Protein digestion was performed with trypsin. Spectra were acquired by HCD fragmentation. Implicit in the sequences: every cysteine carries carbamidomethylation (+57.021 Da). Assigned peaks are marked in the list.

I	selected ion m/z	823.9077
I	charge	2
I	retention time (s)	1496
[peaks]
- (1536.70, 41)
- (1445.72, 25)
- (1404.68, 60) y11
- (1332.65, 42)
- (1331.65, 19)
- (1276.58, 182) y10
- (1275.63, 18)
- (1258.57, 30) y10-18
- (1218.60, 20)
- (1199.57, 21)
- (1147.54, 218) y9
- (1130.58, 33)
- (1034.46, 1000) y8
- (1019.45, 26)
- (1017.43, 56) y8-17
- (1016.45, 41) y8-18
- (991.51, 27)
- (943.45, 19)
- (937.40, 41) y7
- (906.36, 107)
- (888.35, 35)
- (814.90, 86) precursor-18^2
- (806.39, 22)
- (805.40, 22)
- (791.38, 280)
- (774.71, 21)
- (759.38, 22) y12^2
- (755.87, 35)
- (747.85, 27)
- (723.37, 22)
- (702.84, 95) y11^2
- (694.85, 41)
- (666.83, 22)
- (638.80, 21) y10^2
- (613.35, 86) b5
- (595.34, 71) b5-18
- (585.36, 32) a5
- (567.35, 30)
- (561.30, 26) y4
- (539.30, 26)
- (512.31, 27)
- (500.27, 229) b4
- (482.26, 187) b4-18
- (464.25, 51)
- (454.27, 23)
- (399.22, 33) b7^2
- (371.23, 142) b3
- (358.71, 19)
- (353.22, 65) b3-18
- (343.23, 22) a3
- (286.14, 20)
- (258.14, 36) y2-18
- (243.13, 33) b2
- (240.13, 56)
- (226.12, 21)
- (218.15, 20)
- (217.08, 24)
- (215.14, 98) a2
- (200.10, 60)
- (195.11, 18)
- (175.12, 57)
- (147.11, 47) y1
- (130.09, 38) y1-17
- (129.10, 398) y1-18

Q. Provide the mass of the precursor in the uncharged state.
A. 1645.801 Da, found by subtracting 1.00728 from the m/z and multiplying the difference by 2.

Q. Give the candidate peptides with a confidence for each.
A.
1. EIKEIPSCEREEK, very strong, 99%

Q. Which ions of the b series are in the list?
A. b2, b3, b4, b5 and b7.

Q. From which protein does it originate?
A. Reticulon-3 (RTN3, O95197), residues 538 to 550.